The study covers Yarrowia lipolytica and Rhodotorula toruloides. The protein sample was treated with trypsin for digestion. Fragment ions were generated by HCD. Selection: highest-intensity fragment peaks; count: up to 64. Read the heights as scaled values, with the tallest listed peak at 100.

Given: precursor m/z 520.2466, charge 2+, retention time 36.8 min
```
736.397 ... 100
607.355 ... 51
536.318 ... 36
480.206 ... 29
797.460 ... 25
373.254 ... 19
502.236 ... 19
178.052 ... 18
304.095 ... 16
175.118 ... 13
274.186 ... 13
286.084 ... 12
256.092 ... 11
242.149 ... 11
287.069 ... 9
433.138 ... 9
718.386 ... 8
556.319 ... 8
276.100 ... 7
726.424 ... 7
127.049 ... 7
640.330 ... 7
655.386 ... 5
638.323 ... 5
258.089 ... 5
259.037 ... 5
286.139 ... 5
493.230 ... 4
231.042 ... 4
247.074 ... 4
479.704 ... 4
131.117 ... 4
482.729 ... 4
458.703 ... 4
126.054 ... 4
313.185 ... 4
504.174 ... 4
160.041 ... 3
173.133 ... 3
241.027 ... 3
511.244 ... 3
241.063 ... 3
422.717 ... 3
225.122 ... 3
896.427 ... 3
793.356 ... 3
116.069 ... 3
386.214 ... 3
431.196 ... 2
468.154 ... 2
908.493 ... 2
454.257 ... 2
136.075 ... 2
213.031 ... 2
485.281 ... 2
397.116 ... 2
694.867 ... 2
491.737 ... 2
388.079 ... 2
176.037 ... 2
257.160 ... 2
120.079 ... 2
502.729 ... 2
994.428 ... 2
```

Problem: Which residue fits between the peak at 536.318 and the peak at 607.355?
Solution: The step is 71.037; alanine (A) has residue mass 71.037 and matches it.

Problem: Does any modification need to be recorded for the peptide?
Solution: None to report.

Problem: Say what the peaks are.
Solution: 175.118: y1+, 536.318: y4+, 607.355: y5+, 736.397: y6+, 247.074: b2+, 304.095: b3+, 433.138: b4+, 504.174: b5+, 718.386: y6-H2O+, 286.084: b3-H2O+, 276.100: a3+, 511.244: p-H2O++, 120.079: Imm-F

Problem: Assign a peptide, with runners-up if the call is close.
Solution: MDGEALFTR
Probability correct: 0.95

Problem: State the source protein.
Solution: CCHC-type domain-containing protein (Rt10032_c13g5063, A0A511KME6, Rhodotorula toruloides), residues 339 to 347.

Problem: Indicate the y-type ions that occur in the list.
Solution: y1, y4, y5 and y6.